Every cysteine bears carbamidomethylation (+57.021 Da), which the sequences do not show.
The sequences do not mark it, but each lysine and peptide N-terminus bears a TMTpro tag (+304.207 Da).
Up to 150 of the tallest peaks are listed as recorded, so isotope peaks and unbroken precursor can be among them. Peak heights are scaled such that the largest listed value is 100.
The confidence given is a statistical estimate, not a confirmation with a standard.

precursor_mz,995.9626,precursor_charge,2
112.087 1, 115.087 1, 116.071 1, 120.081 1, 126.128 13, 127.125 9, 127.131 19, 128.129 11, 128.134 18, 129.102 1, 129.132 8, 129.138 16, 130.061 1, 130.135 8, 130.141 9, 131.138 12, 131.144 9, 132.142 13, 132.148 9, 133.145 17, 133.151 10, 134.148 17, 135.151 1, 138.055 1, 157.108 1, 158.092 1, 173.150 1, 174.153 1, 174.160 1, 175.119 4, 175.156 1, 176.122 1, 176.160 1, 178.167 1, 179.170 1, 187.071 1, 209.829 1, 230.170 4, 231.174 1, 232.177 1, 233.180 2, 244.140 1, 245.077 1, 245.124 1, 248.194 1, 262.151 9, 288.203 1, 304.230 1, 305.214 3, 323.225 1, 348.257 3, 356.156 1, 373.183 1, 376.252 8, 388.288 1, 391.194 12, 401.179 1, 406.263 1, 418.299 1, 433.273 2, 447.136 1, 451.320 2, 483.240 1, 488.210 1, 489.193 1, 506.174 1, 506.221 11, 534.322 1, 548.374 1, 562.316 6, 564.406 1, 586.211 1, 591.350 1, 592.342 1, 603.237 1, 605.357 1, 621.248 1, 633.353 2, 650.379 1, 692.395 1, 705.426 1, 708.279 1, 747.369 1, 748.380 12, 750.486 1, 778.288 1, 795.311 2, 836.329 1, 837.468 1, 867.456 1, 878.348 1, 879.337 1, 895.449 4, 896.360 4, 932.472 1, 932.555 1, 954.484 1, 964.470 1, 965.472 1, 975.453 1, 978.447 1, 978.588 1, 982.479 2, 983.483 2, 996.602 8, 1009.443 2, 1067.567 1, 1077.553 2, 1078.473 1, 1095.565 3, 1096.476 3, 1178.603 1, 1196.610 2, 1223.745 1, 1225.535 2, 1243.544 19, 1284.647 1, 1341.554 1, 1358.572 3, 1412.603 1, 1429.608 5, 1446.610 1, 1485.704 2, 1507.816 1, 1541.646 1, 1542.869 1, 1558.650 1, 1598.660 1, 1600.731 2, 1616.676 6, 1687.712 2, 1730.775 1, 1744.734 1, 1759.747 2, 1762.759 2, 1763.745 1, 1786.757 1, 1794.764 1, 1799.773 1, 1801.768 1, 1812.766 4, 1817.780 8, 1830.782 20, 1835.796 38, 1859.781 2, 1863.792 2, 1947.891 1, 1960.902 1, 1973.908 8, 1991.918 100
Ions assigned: 175.12 y1+ +R, 262.15 y2+ +S, 391.19 y3+ +E, 506.22 y4+ +D, 621.25 y5+ +D, 708.28 y6+ +S, 795.31 y7+ +S, 896.36 y8+ +T, 1009.44 y9+ +I, 1096.48 y10+ +S, 1243.54 y11+ +F, 1358.57 y12+ +D, 1429.61 y13+ +A, 1558.65 y14+ +E, 376.25 b1+ +A, 433.27 b2+ +G, 562.32 b3+ +E, 633.35 b4+ +A, 748.38 b5+ +D, 895.45 b6+ +F, 982.48 b7+ +S, 1095.57 b8+ +I, 1196.61 b9+ +T, 1485.70 b12+ +SSD, 1600.73 b13+ +D, 157.11 y1-H2O+, 158.09 y1-NH3+, 244.14 y2-H2O+, 245.12 y2-NH3+, 373.18 y3-H2O+, 488.21 y4-H2O+, 489.19 y4-NH3+, 603.24 y5-H2O+, 778.29 y7-NH3+, 878.35 y8-H2O+, 879.34 y8-NH3+, 1078.47 y10-H2O+, 1225.54 y11-H2O+, 1341.55 y12-NH3+, 964.47 b7-H2O+, 1077.55 b8-H2O+, 1178.60 b9-H2O+, 348.26 a1+, 534.32 a3+, 605.36 a4+, 867.46 a6+, 954.48 a7+, 1067.57 a8+, 447.14 int(SDDE), 112.09 immonium R-NH3, 120.08 immonium F, 305.21 tag ion, 126.13 reporter ion, 127.13 reporter ion, 127.13 reporter ion, 128.13 reporter ion, 128.13 reporter ion, 129.13 reporter ion, 129.14 reporter ion, 130.14 reporter ion, 130.14 reporter ion, 131.14 reporter ion, 131.14 reporter ion, 132.14 reporter ion, 132.15 reporter ion, 133.15 reporter ion, 133.15 reporter ion, 134.15 reporter ion, 135.15 reporter ion, 176.12 y1+ M+1, 965.47 b7-H2O+ M+1, 983.48 b7+ M+1
First choice: AGEADFSITSSDDESR
Posterior probability: 99%
Mods: only the fixed ones | Species: Python bivittatus | Measured neutral mass: 1989.911 Da

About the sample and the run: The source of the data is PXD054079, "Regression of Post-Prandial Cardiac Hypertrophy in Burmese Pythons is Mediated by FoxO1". Taxon: Python bivittatus. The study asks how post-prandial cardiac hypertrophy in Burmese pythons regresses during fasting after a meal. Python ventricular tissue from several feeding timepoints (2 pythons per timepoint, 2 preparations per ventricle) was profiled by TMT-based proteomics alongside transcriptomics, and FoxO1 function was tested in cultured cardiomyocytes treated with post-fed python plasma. Recorded for this sample: material: heart ventricle tissue; mixed: pooled feeding timepoints (TMT multiplex). Protease: trypsin. Tandem mass spectra were obtained on Q Exactive HF-X. Multiply charged fragments may be listed at their singly charged m/z, since the data were charge-deconvoluted.